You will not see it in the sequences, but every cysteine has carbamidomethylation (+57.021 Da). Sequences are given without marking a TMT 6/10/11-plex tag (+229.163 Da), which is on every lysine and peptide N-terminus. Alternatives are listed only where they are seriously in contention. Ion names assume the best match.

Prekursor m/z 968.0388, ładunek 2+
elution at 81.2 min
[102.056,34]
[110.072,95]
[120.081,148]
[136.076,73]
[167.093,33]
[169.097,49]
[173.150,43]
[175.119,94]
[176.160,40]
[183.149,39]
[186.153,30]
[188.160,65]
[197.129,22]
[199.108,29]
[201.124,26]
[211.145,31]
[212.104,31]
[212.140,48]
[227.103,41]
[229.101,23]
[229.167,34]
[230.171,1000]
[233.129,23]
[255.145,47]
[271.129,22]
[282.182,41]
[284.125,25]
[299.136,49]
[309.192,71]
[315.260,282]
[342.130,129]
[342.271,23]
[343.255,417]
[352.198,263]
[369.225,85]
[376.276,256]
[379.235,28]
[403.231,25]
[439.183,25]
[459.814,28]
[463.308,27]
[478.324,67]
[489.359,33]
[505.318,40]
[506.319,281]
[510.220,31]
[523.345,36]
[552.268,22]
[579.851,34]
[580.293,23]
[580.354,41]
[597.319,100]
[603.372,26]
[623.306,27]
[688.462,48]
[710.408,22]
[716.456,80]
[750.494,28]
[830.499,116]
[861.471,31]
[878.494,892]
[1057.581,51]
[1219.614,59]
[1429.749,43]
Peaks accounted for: {"y1 +R": 175.119, "y3 +PP": 369.225, "y5 +PM": 597.319, "y6 +I": 710.408, "y8 +PA": 878.494, "y11 +PED": 1219.614, "y13 +PL": 1429.749, "b1 +I": 343.255, "b2 +Y": 506.319, "b3 +P": 603.372, "b4 +L": 716.456, "b7 +PED": 1057.581, "y2-NH3": 255.145, "y3-NH3": 352.198, "y5-NH3": 580.293, "y8-NH3": 861.471, "a1": 315.260, "a2": 478.324, "a4": 688.462, "int(PA)": 169.097, "int(PL-CO)": 183.149, "int(PE-CO)": 199.108, "int(PL)": 211.145, "int(PE)": 227.103, "int(PM)": 229.101, "int(PAI)": 282.182, "int(DPA)": 284.125, "int(PED)": 342.130, "int(PAIP)": 379.235, "int(PEDP)": 439.183, "int(PEDPA)": 510.220, "int(PLPED)": 552.268, "int(PEDPAI)": 623.306, "imm(E)": 102.056, "imm(Y)": 136.076, "whole tag": 230.171}
Match: IYPLPEDPAIPMPPR
Certainty: very strong, 99%
Elemental formula: C88[13C]4H144N19[15N]O23S; Cleavages seen: 9 of 14; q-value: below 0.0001; Taxon: Mus musculus

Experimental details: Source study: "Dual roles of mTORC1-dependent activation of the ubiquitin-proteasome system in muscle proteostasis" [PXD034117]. The sample was taken from Mus musculus. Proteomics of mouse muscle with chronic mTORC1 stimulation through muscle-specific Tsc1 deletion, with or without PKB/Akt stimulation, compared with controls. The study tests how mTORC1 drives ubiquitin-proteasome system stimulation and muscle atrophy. Recorded for this sample: material: skeletal muscle. Proteolysis was carried out with trypsin. What were the spectra measured on? Q Exactive HF.